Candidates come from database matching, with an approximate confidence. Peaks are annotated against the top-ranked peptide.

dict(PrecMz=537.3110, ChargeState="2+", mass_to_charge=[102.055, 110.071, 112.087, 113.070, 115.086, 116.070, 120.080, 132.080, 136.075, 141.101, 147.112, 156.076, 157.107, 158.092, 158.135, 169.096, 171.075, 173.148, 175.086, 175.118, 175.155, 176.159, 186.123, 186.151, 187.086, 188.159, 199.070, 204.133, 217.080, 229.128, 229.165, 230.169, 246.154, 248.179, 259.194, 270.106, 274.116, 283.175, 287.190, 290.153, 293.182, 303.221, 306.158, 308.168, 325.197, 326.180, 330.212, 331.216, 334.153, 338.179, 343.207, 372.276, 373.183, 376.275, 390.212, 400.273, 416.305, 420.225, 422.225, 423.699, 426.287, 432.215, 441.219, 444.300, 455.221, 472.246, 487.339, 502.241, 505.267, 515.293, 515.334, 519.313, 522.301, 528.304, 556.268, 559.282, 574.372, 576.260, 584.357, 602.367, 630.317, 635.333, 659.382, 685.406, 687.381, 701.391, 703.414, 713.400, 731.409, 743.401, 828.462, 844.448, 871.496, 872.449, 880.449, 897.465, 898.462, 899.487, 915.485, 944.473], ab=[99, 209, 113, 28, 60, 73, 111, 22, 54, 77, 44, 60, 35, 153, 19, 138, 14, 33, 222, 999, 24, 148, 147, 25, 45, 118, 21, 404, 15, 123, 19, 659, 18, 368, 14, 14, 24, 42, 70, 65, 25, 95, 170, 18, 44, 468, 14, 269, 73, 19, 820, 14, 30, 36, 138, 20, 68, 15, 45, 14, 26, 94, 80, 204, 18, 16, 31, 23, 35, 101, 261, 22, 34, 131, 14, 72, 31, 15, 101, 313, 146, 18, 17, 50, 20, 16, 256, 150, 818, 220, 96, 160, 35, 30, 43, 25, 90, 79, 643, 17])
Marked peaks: y1 175.118; y2 246.154; y3 343.207; y4 472.246; y5 559.282; y6 630.317; y7 743.401; b1 331.216; b2 444.300; b3 515.334; b4 602.367; b5 731.409; b6 828.462; y1-H2O 157.107; y1-NH3 158.092; y2-NH3 229.128; y3-H2O 325.197; y3-NH3 326.180; y4-NH3 455.221; b2-H2O 426.287; b4-H2O 584.357; b5-H2O 713.400; a1 303.221; a2 416.305; a3 487.339; a4 574.372; a5 703.414; parent-H2O^2 528.304; internal PA-CO 141.101; internal PA 169.096; internal SQ(deam)-H2O 199.070; internal SQ(deam) 217.080; R-NH3 immonium 112.087; tag ion 230.169
Match: (tmt)-TIASQ(deam)PAR
Confidence: high, 99%
Monoisotopic mass: 1072.6080 Da
Error: -0.5 ppm
Bond coverage: 7 of 7
Organism: Nematostella vectensis

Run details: In terms of species, the sample is from Nematostella vectensis. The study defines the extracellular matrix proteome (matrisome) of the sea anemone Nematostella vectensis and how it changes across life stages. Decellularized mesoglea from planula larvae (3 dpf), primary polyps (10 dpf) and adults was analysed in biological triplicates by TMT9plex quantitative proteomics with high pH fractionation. Recorded for this sample: material: decellularized mesoglea (extracellular matrix). The digestion used trypsin. MS instrument: Q Exactive.